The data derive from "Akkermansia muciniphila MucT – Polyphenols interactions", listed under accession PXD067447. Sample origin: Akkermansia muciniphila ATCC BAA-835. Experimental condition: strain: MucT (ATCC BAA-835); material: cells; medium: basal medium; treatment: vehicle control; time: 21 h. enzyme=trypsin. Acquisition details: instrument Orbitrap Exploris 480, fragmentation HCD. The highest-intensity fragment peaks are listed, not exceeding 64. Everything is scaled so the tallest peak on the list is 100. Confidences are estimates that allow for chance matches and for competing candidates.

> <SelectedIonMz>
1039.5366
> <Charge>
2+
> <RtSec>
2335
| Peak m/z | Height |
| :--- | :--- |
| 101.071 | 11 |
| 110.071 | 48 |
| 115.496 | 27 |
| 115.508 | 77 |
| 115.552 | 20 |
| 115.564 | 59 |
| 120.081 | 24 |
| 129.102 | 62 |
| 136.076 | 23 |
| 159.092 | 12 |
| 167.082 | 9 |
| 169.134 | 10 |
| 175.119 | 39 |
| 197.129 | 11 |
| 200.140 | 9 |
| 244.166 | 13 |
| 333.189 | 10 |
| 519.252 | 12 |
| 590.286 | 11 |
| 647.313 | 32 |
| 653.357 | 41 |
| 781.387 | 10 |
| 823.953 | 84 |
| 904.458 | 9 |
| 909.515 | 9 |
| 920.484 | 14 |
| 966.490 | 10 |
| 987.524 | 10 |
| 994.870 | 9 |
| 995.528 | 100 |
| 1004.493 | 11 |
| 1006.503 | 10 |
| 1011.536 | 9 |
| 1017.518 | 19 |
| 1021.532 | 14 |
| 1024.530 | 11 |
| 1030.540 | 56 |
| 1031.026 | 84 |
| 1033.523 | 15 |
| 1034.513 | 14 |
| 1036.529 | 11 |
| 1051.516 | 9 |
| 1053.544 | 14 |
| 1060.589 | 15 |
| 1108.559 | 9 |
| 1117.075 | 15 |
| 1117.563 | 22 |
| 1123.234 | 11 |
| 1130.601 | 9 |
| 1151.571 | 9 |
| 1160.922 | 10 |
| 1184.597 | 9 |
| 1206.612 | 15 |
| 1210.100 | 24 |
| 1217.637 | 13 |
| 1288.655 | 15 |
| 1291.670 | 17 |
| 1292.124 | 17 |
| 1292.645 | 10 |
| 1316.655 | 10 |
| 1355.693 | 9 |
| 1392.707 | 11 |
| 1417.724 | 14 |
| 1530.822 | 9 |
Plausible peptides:
1) GASTDVIEASARAYLNAVNR: uncertain
Measured neutral mass: 2077.059 Da
Peak identities: 101.071 a2, 136.076 immonium Y, 175.119 y1, 653.357 y12^2+, 823.953 y15^2+, 920.484 y8, 966.490 y18-18^2+, 1030.540 precursor-18^2+, 1031.026 precursor-17^2+, 1130.601 y10-17, 1217.637 y11-17, 1288.655 y12-17, 1417.724 y13-17, 1530.822 y14-17